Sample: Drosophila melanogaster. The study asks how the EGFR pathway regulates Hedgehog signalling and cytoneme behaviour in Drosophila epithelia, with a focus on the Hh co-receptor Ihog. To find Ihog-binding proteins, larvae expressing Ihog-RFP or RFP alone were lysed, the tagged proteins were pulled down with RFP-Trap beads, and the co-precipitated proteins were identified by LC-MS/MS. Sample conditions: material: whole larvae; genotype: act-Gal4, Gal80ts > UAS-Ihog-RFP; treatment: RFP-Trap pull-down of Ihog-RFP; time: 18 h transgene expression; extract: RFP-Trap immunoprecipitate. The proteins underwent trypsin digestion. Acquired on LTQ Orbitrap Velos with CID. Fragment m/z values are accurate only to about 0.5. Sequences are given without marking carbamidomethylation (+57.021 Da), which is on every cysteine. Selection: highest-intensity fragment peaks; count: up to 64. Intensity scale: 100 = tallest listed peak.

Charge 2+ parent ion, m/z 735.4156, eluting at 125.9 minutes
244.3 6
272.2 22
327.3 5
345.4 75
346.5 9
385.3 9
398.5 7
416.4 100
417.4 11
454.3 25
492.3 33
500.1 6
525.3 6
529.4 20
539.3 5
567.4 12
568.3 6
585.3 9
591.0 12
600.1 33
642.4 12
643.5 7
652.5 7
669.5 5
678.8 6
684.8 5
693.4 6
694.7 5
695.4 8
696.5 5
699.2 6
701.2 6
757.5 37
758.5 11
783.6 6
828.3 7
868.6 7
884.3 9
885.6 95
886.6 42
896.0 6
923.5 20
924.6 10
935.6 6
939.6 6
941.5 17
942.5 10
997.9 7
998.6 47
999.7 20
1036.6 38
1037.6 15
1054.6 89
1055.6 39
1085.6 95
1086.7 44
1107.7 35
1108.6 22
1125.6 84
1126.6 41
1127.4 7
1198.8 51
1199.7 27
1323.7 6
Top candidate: DGVLSIQDLLAPTK [99%]
Modifications: none
Calculated monoisotopic mass: 1468.8137 Da
Bond coverage: 10 of 13
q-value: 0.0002
From protein: RE54693p (Acsx5, Q9VGC5)
Organism: Drosophila melanogaster
Identified fragments: y4 at 416.4, y8 at 885.6, y10 at 1085.6, b10 at 1054.6, b11 at 1125.6, y3 at 345.4, y11 at 1198.8, y9 at 998.6, y10 isotope at 1086.7, y8 isotope at 886.6, b11 isotope at 1126.6, b10 isotope at 1055.6, b10-H2O at 1036.6, y7 at 757.5, b11-H2O at 1107.7, y11++ at 600.1, y11 isotope at 1199.7, b5-H2O at 454.3, b3 at 272.2, y9 isotope at 999.7, y5 at 529.4, b9-H2O at 923.5, b9 at 941.5, b6-H2O at 567.4, y11-H2O++ at 591.0, y6 at 642.4, y4 isotope at 417.4, y7 isotope at 758.5, b9-H2O isotope at 924.6, b9 isotope at 942.5, b4 at 385.3, b6 at 585.3, b7-H2O at 695.4, y8-NH3 at 868.6, a3 at 244.3, b13 at 1323.7, y3-H2O at 327.3